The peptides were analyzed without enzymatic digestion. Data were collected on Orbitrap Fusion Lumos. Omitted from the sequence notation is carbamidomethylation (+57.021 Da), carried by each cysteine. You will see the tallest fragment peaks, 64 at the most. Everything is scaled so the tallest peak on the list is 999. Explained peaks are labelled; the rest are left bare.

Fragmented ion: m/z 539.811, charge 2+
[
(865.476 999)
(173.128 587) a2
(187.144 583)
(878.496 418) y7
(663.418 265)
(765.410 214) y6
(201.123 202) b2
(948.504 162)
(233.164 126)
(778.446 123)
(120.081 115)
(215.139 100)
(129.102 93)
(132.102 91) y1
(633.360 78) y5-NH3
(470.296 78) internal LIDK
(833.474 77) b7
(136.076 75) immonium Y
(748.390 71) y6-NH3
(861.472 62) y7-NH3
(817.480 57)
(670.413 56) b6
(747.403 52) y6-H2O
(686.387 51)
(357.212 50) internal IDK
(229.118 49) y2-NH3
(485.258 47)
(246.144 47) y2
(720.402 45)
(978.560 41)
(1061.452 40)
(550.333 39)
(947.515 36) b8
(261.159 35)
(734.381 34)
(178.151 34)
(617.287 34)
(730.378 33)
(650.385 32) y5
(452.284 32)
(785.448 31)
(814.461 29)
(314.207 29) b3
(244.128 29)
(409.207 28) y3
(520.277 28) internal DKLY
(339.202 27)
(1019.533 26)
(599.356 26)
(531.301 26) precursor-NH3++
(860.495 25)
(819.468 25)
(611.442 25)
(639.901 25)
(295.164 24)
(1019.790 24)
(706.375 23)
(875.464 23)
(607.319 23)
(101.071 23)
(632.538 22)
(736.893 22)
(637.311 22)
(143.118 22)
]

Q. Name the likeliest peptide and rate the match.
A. SLIDKLYNI
Confidence: 99%

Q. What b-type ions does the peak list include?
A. b2, b3, b6, b7 and b8.

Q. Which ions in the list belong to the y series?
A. y1, y2, y3, y5, y6 and y7.

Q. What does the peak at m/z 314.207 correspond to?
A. The ion b3 accounts for m/z 314.207: the first 3 residues (SLI), charge 1+.

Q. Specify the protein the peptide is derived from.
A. DNA-directed RNA polymerase I subunit RPA1 (POLR1A, O95602, Homo sapiens), residues 382 to 390.